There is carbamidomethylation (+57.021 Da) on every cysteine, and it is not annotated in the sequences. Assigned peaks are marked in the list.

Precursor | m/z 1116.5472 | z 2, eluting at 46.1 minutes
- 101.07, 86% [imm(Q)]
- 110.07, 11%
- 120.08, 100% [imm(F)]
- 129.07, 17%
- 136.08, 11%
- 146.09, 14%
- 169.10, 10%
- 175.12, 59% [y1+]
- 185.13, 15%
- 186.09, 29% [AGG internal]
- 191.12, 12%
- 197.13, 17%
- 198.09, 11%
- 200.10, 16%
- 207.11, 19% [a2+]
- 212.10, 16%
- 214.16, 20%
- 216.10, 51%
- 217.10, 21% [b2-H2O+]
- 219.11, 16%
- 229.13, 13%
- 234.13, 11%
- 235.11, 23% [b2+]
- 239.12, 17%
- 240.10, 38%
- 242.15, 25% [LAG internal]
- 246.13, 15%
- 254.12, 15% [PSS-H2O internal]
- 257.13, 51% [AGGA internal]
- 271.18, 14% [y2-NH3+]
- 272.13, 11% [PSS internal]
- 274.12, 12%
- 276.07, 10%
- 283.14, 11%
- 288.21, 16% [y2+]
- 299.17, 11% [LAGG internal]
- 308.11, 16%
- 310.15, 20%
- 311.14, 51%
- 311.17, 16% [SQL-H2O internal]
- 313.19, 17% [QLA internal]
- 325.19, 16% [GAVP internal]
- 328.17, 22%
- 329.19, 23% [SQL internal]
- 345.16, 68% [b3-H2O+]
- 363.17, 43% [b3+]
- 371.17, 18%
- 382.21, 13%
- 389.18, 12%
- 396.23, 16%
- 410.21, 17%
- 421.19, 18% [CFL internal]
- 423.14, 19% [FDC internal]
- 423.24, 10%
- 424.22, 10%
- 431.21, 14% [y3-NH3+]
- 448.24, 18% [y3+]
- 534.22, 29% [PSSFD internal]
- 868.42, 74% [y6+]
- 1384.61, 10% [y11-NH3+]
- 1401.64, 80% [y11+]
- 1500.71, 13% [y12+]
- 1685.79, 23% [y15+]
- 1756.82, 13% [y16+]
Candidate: FSQLAGGAVPSSFDCFLCLR (confident, 99%)
Modifications: only the fixed ones
Calculated mass: 2231.0503 Da
Share of listed intensity explained: 63%
From protein: Cystathionine gamma-lyase (CSKR_101598, A0A8T1M4K3)
Position in protein: 252-271
Taxon: Clonorchis sinensis
Observed mass: 2231.080 Da
Residues whose order the peaks leave open: F1-S2, G6-A8, P10-D14, C15-L17

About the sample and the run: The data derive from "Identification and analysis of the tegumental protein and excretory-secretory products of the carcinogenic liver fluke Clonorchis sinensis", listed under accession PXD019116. Species in the dataset: Rattus norvegicus and Clonorchis sinensis. Recorded for this sample: time: adult stage. Enzyme used for proteolysis: trypsin. MS instrument: LTQ Orbitrap Elite.